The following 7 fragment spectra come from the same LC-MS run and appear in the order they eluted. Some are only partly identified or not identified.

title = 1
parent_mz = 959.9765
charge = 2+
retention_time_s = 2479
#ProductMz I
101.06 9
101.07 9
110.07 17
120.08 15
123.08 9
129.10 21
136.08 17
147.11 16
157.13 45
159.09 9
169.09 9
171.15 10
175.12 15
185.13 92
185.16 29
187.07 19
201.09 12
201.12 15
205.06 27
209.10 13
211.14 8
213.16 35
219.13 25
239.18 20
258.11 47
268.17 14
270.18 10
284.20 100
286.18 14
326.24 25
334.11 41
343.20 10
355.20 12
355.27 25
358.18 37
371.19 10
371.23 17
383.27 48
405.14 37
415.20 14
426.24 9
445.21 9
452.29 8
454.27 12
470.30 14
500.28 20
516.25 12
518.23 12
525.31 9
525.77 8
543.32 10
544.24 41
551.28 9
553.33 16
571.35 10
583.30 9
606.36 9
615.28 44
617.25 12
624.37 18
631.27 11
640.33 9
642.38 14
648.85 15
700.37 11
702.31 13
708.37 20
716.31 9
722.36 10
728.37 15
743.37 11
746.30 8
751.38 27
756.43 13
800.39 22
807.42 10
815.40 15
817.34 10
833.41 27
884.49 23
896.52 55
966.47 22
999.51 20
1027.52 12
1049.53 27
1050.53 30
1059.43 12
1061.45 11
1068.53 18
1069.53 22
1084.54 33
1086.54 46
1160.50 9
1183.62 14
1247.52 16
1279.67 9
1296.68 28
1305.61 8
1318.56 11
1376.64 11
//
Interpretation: LAVVSTANQDSPLM(+15.99)GEAIS
Chance of being right: 99%
Alternatives: none close
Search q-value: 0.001 | Termini: one end was not made by the enzyme
Ions assigned:
| m/z | ion |
|---|---|
| 101.07 | immonium Q |
| 157.13 | a2 |
| 185.13 | b2 |
| 201.12 | y2-H2O |
| 219.13 | y2 |
| 258.11 | int GEA |
| 268.17 | int VVS-H2O |
| 270.18 | int AVV |
| 284.20 | b3 |
| 286.18 | int VVS |
| 334.11 | int M(+15.99)GE |
| 355.27 | a4 |
| 358.18 | int PLM(+15.99) |
| 371.19 | int GEAI |
| 383.27 | b4 |
| 405.14 | int M(+15.99)GEA |
| 415.20 | int PLM(+15.99)G |
| 445.21 | int SPLM(+15.99) |
| 452.29 | b5-H2O |
| 470.30 | b5 |
| 544.24 | int PLM(+15.99)GE |
| 553.33 | b6-H2O |
| 571.35 | b6 |
| 615.28 | int PLM(+15.99)GEA |
| 624.37 | b7-H2O |
| 642.38 | b7 |
| 756.43 | b8 |
| 815.40 | y8-H2O |
| 833.41 | y8 |
| 884.49 | b9 |
| 999.51 | b10 |
| 1068.53 | b11-H2O |
| 1069.53 | b11-NH3 |
| 1086.54 | b11 |
| 1279.67 | b13-NH3 |
| 1296.68 | b13 |

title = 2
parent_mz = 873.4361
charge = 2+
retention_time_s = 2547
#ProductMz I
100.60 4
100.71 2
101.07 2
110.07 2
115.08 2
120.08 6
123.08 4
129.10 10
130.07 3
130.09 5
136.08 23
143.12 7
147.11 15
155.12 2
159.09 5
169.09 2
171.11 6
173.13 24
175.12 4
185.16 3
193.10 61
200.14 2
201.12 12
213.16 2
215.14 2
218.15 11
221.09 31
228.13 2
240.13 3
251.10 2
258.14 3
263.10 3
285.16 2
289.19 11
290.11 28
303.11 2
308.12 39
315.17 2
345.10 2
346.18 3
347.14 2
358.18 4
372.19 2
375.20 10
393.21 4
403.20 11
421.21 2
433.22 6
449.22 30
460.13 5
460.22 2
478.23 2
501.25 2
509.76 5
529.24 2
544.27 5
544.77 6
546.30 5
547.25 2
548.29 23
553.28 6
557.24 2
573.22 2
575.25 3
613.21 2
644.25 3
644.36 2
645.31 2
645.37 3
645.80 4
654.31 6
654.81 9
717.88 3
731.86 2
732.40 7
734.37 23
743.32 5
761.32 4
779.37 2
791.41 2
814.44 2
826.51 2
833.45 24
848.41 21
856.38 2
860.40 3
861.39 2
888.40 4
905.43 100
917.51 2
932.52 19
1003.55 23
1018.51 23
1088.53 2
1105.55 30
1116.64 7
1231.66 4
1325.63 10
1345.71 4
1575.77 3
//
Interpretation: AVN(+0.98)DNDLAVTSVLSGNR
Chance of being right: 75%
Alternatives: AVNDN(+0.98)DLAVTSVLSGNR (15%)
Ions assigned under the best match:
| m/z | ion |
|---|---|
| 143.12 | a2 |
| 171.11 | b2 |
| 175.12 | y1 |
| 258.14 | a3 |
| 346.18 | y3 |
| 433.22 | y4 |
| 546.30 | y5 |
| 613.21 | b6-NH3 |
| 645.37 | y6 |
| 732.40 | y7 |
| 743.32 | b7 |
| 833.45 | y8 |
| 932.52 | y9 |
| 1003.55 | y10 |
| 1116.64 | y11 |
| 1231.66 | y12 |
| 1345.71 | y13 |
| 1575.77 | y15 |

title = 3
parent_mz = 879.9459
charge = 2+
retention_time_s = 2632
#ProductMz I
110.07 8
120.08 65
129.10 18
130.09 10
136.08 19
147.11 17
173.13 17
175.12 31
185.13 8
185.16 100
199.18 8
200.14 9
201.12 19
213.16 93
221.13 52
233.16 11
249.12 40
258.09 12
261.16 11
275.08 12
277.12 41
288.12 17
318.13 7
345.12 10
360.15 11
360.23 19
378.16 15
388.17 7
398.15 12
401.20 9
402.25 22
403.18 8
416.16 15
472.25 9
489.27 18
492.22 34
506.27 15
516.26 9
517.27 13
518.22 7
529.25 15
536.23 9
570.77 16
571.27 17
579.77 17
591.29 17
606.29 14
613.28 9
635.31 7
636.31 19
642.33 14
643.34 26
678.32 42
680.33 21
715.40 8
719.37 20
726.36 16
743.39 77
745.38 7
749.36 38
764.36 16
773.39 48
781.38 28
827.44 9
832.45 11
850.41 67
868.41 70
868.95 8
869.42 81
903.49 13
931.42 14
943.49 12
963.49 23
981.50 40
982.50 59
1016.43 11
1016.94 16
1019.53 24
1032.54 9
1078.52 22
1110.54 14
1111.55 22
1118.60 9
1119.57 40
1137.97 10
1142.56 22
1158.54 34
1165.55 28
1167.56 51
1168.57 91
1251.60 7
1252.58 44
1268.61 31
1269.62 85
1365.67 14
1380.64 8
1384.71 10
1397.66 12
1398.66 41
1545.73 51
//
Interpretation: VIFETGELSTYDNIR with an M+2 precursor
Chance of being right: 99%
Alternatives: none close
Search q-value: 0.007
Ions assigned:
| m/z | ion |
|---|---|
| 120.08 | immonium F |
| 136.08 | immonium Y |
| 175.12 | y1 |
| 185.16 | a2 |
| 213.16 | b2 |
| 288.12 | int ETG |
| 360.23 | b3 |
| 401.20 | int TGEL |
| 402.25 | y3 |
| 489.27 | b4 |
| 517.27 | y4 |
| 680.33 | y5 |
| 764.36 | y6-NH3 |
| 781.38 | y6 |
| 850.41 | y7-H2O |
| 868.41 | y7 |
| 869.42 | y7 isotope |
| 963.49 | y8-H2O |
| 981.50 | y8 |
| 982.50 | y8 isotope |
| 1110.54 | y9 |
| 1111.55 | y9 isotope |
| 1167.56 | y10 |
| 1168.57 | y10 isotope |
| 1268.61 | y11 |
| 1269.62 | y11 isotope |
| 1380.64 | y12-NH3 |
| 1397.66 | y12 |
| 1398.66 | y12 isotope |

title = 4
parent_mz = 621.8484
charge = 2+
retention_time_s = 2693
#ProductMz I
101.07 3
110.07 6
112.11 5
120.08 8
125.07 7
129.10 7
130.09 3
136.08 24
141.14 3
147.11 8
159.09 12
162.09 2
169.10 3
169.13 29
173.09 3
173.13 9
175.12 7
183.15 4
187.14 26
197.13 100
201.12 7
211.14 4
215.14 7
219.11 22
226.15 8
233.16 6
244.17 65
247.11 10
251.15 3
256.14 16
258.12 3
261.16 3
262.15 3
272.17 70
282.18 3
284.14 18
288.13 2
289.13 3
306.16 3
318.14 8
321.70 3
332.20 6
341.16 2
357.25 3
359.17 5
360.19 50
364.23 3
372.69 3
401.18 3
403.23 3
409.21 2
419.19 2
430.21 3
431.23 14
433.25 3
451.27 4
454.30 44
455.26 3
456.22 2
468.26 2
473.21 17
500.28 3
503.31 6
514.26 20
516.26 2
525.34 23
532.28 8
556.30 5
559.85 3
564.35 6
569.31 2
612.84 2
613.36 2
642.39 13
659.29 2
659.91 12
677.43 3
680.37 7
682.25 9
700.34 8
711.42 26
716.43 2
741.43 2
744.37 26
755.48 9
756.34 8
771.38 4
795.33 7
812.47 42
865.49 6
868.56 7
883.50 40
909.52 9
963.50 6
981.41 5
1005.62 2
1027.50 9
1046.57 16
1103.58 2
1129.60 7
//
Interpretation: (+26.02)-LGYATWAPLPK
Chance of being right: 90%
Alternatives: none close
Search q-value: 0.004
Ions assigned:
| m/z | ion |
|---|---|
| 112.11 | a1 |
| 129.10 | y1-H2O |
| 130.09 | y1-NH3 |
| 136.08 | immonium Y |
| 147.11 | y1 |
| 159.09 | immonium W |
| 169.10 | int AP |
| 169.13 | a2 |
| 173.09 | int AT |
| 183.15 | int PL-CO |
| 197.13 | b2 |
| 211.14 | int PL |
| 226.15 | y2-H2O |
| 244.17 | y2 |
| 258.12 | int WA |
| 282.18 | int APL |
| 288.13 | int TW |
| 332.20 | a3 |
| 341.16 | int ATW-H2O |
| 357.25 | y3 |
| 359.17 | int ATW |
| 360.19 | b3 |
| 403.23 | a4 |
| 430.21 | int ATWA |
| 431.23 | b4 |
| 433.25 | y8-H2O++ |
| 454.30 | y4 |
| 456.22 | int TWAP |
| 468.26 | int WAPL |
| 514.26 | b5-H2O |
| 525.34 | y5 |
| 532.28 | b5 |
| 612.84 | precursor-H2O++ |
| 700.34 | b6-H2O |
| 711.42 | y6 |
| 771.38 | b7-H2O |
| 812.47 | y7 |
| 865.49 | y8-H2O |
| 883.50 | y8 |
| 1046.57 | y9 |
| 1103.58 | y10 |

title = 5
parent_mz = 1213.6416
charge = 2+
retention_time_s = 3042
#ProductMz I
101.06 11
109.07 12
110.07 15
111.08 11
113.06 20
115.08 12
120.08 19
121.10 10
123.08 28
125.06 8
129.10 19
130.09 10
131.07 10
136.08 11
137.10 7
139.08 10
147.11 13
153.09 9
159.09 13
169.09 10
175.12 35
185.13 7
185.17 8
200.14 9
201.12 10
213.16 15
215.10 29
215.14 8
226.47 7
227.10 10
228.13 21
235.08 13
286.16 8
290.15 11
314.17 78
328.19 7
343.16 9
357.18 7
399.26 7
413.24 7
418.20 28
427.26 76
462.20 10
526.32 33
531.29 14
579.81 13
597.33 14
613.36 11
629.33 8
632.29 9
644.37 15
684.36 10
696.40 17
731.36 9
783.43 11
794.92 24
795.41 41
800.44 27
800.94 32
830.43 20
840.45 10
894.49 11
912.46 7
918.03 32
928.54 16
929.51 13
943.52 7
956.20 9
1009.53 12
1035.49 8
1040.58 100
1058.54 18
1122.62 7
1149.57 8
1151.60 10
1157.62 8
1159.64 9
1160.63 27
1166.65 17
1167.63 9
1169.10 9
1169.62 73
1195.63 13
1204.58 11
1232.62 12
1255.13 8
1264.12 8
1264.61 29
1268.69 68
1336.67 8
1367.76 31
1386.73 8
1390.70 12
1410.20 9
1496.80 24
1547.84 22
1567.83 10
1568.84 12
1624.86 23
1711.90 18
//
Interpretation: DVVIVSTSGAEVVEPIGELLGADR with an M+1 precursor
Chance of being right: 99%
Alternatives: none close
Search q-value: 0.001
Ions assigned:
| m/z | ion |
|---|---|
| 175.12 | y1 |
| 185.17 | int VI-CO |
| 213.16 | int VI |
| 215.10 | b2 |
| 227.10 | int EP |
| 290.15 | y2 |
| 314.17 | b3 |
| 328.19 | int EVV |
| 357.18 | int GAEV |
| 399.26 | a4 |
| 413.24 | int IGEL |
| 418.20 | y4 |
| 427.26 | b4 |
| 526.32 | b5 |
| 531.29 | y5 |
| 613.36 | b6 |
| 644.37 | y6 |
| 696.40 | b7-H2O |
| 783.43 | b8-H2O |
| 830.43 | y8 |
| 840.45 | b9-H2O |
| 943.52 | y9 |
| 1040.58 | y10 |
| 1058.54 | b11 |
| 1151.60 | y11-H2O |
| 1157.62 | b12 |
| 1169.62 | y11 |
| 1268.69 | y12 |
| 1367.76 | y13 |
| 1496.80 | y14 |
| 1567.83 | y15 |
| 1568.84 | y15 isotope |
| 1624.86 | y16 |
| 1711.90 | y17 |

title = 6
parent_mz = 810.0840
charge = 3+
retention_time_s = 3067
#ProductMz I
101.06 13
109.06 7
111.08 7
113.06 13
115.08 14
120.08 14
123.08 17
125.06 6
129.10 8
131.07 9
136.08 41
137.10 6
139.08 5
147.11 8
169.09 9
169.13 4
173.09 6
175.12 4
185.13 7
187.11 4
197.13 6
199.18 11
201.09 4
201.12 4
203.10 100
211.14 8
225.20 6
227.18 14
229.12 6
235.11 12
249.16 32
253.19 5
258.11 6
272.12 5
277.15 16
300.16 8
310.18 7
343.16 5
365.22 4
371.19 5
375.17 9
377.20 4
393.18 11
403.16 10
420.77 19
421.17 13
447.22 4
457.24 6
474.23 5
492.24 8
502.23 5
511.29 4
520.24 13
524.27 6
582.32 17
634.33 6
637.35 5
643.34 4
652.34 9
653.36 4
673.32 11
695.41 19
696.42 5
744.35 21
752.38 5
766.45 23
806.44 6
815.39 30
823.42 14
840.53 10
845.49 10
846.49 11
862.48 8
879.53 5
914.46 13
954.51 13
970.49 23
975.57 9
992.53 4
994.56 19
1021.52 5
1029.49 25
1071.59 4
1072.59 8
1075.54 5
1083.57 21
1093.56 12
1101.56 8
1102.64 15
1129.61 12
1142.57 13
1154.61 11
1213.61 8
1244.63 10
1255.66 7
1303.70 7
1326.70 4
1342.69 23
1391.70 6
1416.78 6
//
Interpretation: EAGYVPGKDIALALDVAASEFYK with an M+1 precursor
Chance of being right: 99%
Alternatives: none close
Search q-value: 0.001
Ions assigned:
| m/z | ion |
|---|---|
| 120.08 | immonium F |
| 129.10 | y1-H2O |
| 136.08 | immonium Y |
| 147.11 | y1 |
| 173.09 | a2 |
| 201.09 | b2 |
| 258.11 | b3 |
| 300.16 | int DIA |
| 310.18 | y2 |
| 393.18 | a4 |
| 403.16 | b4-H2O |
| 421.17 | b4 |
| 457.24 | y3 |
| 492.24 | a5 |
| 502.23 | b5-H2O |
| 511.29 | int PGKDI |
| 520.24 | b5 |
| 582.32 | int PGKDIA |
| 634.33 | b13-H2O++ |
| 643.34 | b13++ |
| 673.32 | y5 |
| 744.35 | y6 |
| 815.39 | y7 |
| 914.46 | y8 |
| 954.51 | y18++ |
| 1029.49 | y9 |
| 1101.56 | b11 |
| 1142.57 | y10 |
| 1213.61 | y11 |
| 1326.70 | y12 |

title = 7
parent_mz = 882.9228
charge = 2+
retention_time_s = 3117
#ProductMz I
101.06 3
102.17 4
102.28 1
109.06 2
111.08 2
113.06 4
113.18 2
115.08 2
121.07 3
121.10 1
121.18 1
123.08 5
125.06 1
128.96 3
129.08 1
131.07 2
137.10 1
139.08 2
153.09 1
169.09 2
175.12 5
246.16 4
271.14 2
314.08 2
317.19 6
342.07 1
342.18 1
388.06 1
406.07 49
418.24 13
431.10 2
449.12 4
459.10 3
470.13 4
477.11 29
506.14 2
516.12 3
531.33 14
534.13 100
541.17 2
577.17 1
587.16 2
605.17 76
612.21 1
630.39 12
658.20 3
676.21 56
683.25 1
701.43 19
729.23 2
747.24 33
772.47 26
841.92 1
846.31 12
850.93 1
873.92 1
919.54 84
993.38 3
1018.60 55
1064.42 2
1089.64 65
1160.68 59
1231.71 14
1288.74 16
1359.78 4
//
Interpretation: C(+39.99)DM(+15.99)AGAAAVFAAVITAAR
Chance of being right: 75%
Alternatives: none close
Ions assigned:
| m/z | ion |
|---|---|
| 175.12 | y1 |
| 246.16 | y2 |
| 271.14 | int AGAA |
| 317.19 | y3 |
| 342.07 | b3-CH4SO |
| 388.06 | b3-H2O |
| 406.07 | b3 |
| 418.24 | y4 |
| 449.12 | a4 |
| 459.10 | b4-H2O |
| 470.13 | b5-CH4SO |
| 477.11 | b4 |
| 506.14 | a5 |
| 516.12 | b5-H2O |
| 531.33 | y5 |
| 534.13 | b5 |
| 541.17 | b6-CH4SO |
| 577.17 | a6 |
| 587.16 | b6-H2O |
| 605.17 | b6 |
| 612.21 | b7-CH4SO |
| 630.39 | y6 |
| 658.20 | b7-H2O |
| 676.21 | b7 |
| 683.25 | b8-CH4SO |
| 701.43 | y7 |
| 729.23 | b8-H2O |
| 747.24 | b8 |
| 772.47 | y8 |
| 846.31 | b9 |
| 850.93 | precursor-CH4SO++ |
| 873.92 | precursor-H2O++ |
| 919.54 | y9 |
| 993.38 | b10 |
| 1018.60 | y10 |
| 1064.42 | b11 |
| 1089.64 | y11 |
| 1160.68 | y12 |
| 1231.71 | y13 |
| 1288.74 | y14 |
| 1359.78 | y15 |

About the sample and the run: enzyme=trypsin. Instrument = Orbitrap Exploris 480; fragmentation = HCD.